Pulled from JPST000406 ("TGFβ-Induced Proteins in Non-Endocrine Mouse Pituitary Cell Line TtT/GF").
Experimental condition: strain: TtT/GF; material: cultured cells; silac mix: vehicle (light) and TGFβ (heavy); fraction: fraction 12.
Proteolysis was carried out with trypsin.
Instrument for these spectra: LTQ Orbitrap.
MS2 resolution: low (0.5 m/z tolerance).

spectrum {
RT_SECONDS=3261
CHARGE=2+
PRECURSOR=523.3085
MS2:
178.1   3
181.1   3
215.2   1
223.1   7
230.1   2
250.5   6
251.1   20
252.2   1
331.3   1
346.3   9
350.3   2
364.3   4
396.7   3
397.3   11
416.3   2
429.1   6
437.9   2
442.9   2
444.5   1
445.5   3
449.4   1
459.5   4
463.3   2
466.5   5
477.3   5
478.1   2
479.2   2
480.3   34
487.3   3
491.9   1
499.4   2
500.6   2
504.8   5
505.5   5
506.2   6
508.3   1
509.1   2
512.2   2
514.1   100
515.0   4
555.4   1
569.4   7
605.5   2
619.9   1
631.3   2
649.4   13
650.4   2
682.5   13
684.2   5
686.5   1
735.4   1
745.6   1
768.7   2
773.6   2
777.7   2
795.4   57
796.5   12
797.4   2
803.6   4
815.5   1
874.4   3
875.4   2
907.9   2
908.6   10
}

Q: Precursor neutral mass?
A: (m/z − 1.00728) × 2 = 1044.602 Da.

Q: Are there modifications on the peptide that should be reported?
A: Yes, the peptide carries a heavy SILAC label on K9.

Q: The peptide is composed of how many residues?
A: 9 amino acid residues.

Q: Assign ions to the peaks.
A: y3+ +FPK[+6.0201] at 397.3 | y5+ +GD at 569.4 | y6+ +L at 682.5 | y7+ +L at 795.4 | y8+ +L at 908.6 | b2+ +HL at 251.1 | b3+ +L at 364.3 | b4+ +L at 477.3 | b6+ +GD at 649.4 | b3-H2O+ at 346.3 | b4-H2O+ at 459.5 | a2+ at 223.1 | prec-H2O++ at 514.1 | b6+ 13C at 650.4

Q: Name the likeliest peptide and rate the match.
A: HLLLGDFPK[+6.0201]
Confidence: very strong, 99%

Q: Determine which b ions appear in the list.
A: b2, b3, b4 and b6.

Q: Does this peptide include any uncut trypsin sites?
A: Missed sites: 0.

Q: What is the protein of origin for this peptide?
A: Lysocardiolipin acyltransferase 1 (Lclat1, Q3UN02), residues 233 to 241.

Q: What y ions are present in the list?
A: y3, y5, y6, y7 and y8.